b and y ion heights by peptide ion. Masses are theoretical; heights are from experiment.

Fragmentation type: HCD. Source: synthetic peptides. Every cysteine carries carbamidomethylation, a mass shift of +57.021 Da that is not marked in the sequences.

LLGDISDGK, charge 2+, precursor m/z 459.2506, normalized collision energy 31
147.113 67 y1
204.134 23 y2
227.175 26 b2
319.161 10 y3
399.224 3 b4
406.193 17 y4
512.308 4 b5
519.277 28 y5
634.304 7 y6
691.326 100 y7
804.410 39 y8

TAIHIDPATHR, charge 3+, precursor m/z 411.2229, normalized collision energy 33
156.593 3 y2(2+)
173.092 15 b2
175.119 51 y1
207.116 6 y3(2+)
291.161 23 y5(2+)
312.178 19 y2
326.177 5 b6(2+)
405.217 3 y7(2+)
413.226 62 y3
423.235 17 b4
473.746 18 y8(2+)
484.263 40 y4
536.319 4 b5
581.315 100 y5
651.346 33 b6
696.342 24 y6
809.426 20 y7
819.436 3 b8
946.485 2 y8

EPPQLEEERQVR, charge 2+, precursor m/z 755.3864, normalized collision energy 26
175.119 3 y1
558.347 2 y4
642.339 9 y10(2+)
687.390 2 y5
690.865 100 y11(2+)
816.432 1 y6
823.383 1 b7
952.426 1 b8
1335.654 1 b11

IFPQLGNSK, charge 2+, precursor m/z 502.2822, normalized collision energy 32
147.113 3 y1
234.145 3 y2
261.160 12 b2
323.680 1 y6(2+)
348.188 3 y3
372.206 100 y7(2+)
405.209 16 y4
445.740 6 y8(2+)
486.271 1 b4
518.293 37 y5
646.352 17 y6
743.405 86 y7
890.473 3 y8

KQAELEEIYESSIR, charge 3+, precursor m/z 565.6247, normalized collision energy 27
175.119 6 y1
188.121 1 y3(2+)
229.124 1 b4(2+)
231.637 1 y4(2+)
257.161 1 b2
285.666 1 b5(2+)
288.203 3 y2
296.158 1 y5(2+)
328.198 2 b3
350.187 4 b6(2+)
375.235 11 y3
377.690 22 y6(2+)
414.709 10 b7(2+)
434.232 4 y7(2+)
457.241 10 b4
462.267 62 y4
471.251 3 b8(2+)
498.753 1 y8(2+)
552.782 1 b9(2+)
570.325 15 b5
591.310 71 y5
617.304 1 b10(2+)
660.820 1 b11(2+)
699.367 19 b6
754.373 100 y6
828.410 77 b7
867.457 11 y7
941.494 37 b8
996.500 4 y8
1104.557 4 b9
1125.542 1 y9
1233.600 1 b10

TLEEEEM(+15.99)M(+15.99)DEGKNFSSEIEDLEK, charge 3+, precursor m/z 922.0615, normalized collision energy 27
147.113 7 y1
215.139 100 b2
276.155 7 y2
344.182 31 b3
389.239 14 y3
473.224 11 b4
504.266 12 y4
602.267 4 b5
633.309 15 y5
746.393 11 y6
748.367 15 y13(2+)
870.402 9 y15(2+)
875.436 8 y7
943.920 7 y16(2+)
962.468 26 y8
1017.438 10 y17(2+)
1049.500 34 y9
1081.959 11 y18(2+)
1146.480 8 y19(2+)
1196.568 11 y10
1211.001 10 y20(2+)
1245.015 6 b21(2+)
1275.523 15 y21(2+)
1310.611 12 y11

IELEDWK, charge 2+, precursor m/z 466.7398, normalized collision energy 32
147.113 34 y1
243.134 83 b2
333.192 99 y2
356.218 2 b3
448.219 57 y3
577.262 29 y4
690.346 100 y5
819.388 51 y6

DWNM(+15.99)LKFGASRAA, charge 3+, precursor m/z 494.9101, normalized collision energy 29
159.092 3 Imm-W
161.092 2 y2
238.135 1 y5(2+)
266.646 1 y6(2+)
302.114 16 b2
317.193 1 y3
340.180 5 y7(2+)
402.689 1 b6(2+)
404.225 17 y4
404.227 17 y8(2+)
416.156 4 b3
460.769 7 y9(2+)
475.262 8 y5
532.284 30 y6
534.287 17 y10(2+)
563.192 6 b4
591.308 100 y11(2+)
676.276 2 b5
679.352 31 y7
684.348 3 y12(2+)
807.447 6 y8
920.531 4 y9

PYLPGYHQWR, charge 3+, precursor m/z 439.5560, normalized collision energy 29
175.119 4 y1
245.132 1 y3(2+)
261.123 18 b2
313.662 8 y4(2+)
361.198 5 y2
374.207 6 b3
395.193 3 y5(2+)
414.706 1 b7(2+)
423.704 6 y6(2+)
471.260 1 b4
472.230 100 y7(2+)
489.257 11 y3
528.282 2 b5
528.772 22 y8(2+)
610.304 5 y9(2+)
626.316 8 y4
691.345 2 b6
789.379 2 y5
846.401 5 y6
943.453 13 y7